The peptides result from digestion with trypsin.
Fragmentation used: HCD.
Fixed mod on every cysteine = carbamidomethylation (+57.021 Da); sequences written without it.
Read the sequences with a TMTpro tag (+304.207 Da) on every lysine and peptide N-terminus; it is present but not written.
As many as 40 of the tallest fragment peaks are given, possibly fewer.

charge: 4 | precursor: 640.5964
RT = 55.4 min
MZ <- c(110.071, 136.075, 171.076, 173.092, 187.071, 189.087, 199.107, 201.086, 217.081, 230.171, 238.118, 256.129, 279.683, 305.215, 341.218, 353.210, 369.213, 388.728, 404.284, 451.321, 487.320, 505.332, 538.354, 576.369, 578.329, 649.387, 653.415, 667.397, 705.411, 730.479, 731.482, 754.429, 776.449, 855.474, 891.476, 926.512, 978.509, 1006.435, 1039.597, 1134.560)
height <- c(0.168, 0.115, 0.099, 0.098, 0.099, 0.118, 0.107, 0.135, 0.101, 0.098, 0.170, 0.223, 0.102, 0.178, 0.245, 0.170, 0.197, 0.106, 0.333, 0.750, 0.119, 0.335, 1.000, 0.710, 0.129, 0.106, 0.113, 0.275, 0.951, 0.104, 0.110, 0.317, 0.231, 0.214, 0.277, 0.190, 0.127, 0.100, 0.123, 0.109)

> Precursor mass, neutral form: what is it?
2558.356 Da = 4 × (m/z − 1.00728).

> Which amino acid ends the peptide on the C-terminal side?
Lysine [K].

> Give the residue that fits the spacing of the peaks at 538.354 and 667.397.
A residue mass of 129.043, that of glutamate (E), matches the observed gap of 129.043.

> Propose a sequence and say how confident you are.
{"VTAEADSSSPTGILATSESK": 0.99}

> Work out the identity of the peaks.
| m/z | ion |
|---|---|
| 451.321 | y1 |
| 538.354 | y2 |
| 667.397 | y3 |
| 754.429 | y4 |
| 855.474 | y5 |
| 926.512 | y6 |
| 1039.597 | y7 |
| 404.284 | b1 |
| 505.332 | b2 |
| 576.369 | b3 |
| 705.411 | b4 |
| 776.449 | b5 |
| 891.476 | b6 |
| 978.509 | b7 |
| 649.387 | y3-H2O |
| 487.320 | b2-H2O |
| 1134.560 | b9-H2O |
| 171.076 | internal TS-H2O |
| 173.092 | internal TA |
| 187.071 | internal AD |
| 189.087 | internal TS |
| 199.107 | internal PT |
| 201.086 | internal AE |
| 217.081 | internal SE |
| 238.118 | internal PTG-H2O |
| 256.129 | internal PTG |
| 369.213 | internal PTGI |
| 305.215 | cleaved tag |